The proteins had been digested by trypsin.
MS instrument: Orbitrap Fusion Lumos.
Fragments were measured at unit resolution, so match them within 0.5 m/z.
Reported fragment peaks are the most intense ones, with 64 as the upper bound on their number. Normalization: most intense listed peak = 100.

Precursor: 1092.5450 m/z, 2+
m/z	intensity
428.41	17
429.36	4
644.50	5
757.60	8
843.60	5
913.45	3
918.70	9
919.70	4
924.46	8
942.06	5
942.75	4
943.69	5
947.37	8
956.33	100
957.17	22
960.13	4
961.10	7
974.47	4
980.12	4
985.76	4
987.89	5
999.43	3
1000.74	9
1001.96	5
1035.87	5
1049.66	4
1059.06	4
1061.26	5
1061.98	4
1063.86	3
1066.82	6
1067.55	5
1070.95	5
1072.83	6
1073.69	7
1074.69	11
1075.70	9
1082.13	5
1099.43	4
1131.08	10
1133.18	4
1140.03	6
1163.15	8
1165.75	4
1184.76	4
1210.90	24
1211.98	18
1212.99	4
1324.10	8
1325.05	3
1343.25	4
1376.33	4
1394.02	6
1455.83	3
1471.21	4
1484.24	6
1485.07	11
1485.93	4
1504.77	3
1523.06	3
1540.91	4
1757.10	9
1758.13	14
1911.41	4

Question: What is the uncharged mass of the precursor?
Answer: A neutral mass of 2183.075 Da follows from (m/z − 1.00728) × 2.

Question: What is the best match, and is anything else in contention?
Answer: SWPDLDM[Oxidation]LPIGWITDPGVR 99%

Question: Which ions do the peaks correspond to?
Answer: y4 (428.41), y4 iso1 (429.36), y6 (644.50), y7 (757.60), b7-H2O (843.60), y8 (943.69), y17++ (956.33), y9 (1000.74), b10 (1184.76), y11 (1210.90), y11 iso1 (1211.98), y12 (1324.10), y12 iso1 (1325.05), b13-H2O (1523.06), b13 (1540.91), b15 (1757.10)

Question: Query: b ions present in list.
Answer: b10, b13 and b15.

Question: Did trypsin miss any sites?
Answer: There are none.

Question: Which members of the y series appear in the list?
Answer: y4, y6, y7, y8, y9, y11, y12 and y17.